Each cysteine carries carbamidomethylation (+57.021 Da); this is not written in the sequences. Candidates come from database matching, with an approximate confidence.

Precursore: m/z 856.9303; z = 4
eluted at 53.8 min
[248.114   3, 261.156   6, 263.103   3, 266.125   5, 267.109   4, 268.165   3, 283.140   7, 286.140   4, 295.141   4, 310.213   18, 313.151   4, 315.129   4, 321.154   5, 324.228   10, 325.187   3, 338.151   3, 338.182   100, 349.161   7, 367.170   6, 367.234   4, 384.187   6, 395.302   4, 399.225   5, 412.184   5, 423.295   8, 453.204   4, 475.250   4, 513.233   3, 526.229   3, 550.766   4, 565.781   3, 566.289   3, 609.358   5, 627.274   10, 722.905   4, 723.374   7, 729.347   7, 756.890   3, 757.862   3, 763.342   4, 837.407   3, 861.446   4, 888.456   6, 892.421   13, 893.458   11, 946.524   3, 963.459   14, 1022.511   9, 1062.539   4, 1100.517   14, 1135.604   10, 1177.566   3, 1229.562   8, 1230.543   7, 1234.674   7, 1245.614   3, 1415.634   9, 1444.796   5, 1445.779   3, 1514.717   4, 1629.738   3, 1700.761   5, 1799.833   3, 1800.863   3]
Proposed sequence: TPNAENPLIHGAAPILVADVWEHSYYIDYR (prob. 0.90)
Modifications: none | Chemical formula: C158H230N40O46 | Bond coverage: 10 of 29 | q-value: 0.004 | Protein match: Superoxide dismutase (EHO51_08555, A0A3G8M5B5) | Neutral mass: 3423.692 Da | Stretches of unproven order: T1-N3, P7-L8, I9-S24, Y29-R30
Ions assigned: {"266.125": "int. HGA", "283.140": "int. PNA", "286.140": "int. VAD", "295.141": "b3-H2O", "313.151": "b3", "315.129": "int. NAE", "321.154": "y2-NH3", "324.228": "int. PLI", "325.187": "int. NPL", "338.182": "y2", "384.187": "b4", "399.225": "int. LVAD", "412.184": "int. PNAE", "423.295": "int. PILV", "453.204": "y3", "513.233": "b5", "526.229": "int. PNAEN", "566.289": "y4", "609.358": "int. PILVAD", "627.274": "b6", "729.347": "y5", "837.407": "b8", "892.421": "y6"}

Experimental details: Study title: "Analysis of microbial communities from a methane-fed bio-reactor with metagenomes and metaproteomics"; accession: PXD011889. Urea lysis with sonication, reduction/alkylation, two-step trypsin digestion, high-pH reverse-phase fractionation pooled into four fractions; nanoLC (EASY-nLC 1000) C18 gradient, NSI, Q Exactive Plus data-dependent MS/MS (top 20). Sample conditions: organism: bioreactor microbial community (Methylocystis, Pseudoxanthomonas, Meiothermus); treatment: methane with selenate as electron acceptor. The enzyme used for digestion was trypsin. Note that the data were acquired on Q Exactive Plus with HCD fragmentation.